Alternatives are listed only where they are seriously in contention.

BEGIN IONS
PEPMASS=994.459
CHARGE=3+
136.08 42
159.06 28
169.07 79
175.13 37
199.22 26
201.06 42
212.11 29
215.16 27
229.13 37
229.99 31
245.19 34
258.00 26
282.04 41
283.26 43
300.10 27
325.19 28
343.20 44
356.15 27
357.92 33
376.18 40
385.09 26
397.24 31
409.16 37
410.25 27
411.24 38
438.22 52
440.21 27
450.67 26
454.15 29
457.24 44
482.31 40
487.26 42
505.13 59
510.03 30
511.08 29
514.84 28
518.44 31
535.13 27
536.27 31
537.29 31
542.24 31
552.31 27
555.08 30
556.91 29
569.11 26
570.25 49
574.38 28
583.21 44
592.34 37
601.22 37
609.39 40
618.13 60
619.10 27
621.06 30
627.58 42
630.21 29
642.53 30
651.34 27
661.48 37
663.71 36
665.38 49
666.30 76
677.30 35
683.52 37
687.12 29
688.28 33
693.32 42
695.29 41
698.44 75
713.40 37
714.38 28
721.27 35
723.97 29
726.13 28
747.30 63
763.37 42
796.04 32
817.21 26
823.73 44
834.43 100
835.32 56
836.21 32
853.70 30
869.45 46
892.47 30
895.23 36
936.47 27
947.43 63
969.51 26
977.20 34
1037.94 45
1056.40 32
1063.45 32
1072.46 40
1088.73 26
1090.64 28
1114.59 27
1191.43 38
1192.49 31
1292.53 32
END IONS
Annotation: y1 at 175.13 | b2-H2O at 212.11 | b3-H2O at 325.19 | b3 at 343.20 | y3 at 376.18 | y4 at 505.13 | b5-H2O at 552.31 | b5 at 570.25 | y5 at 618.13 | y5 isotope at 619.10 | b13++ at 698.44 | y6 at 747.30 | y7 at 834.43 | y7 isotope at 835.32 | y8 at 947.43 | y10 at 1191.43 | y10 isotope at 1192.49
ID: QTLINIPALNDSDS[+79.9663]EVEDISEIESNR, 50%; else QTLINIPALNDS[+79.9663]DSEVEDISEIESNR, 50%
Measured neutral mass: 2980.355 Da

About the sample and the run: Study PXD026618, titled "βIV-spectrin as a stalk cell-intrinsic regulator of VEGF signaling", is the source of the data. Origin (species): Mus musculus. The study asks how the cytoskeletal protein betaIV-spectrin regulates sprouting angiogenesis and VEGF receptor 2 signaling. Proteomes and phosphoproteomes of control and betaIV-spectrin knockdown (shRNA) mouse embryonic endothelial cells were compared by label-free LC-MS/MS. Sample details: material: endothelial cells. Data acquired on Orbitrap Fusion Lumos. Low-resolution MS/MS; allow 0.5 m/z on fragment masses.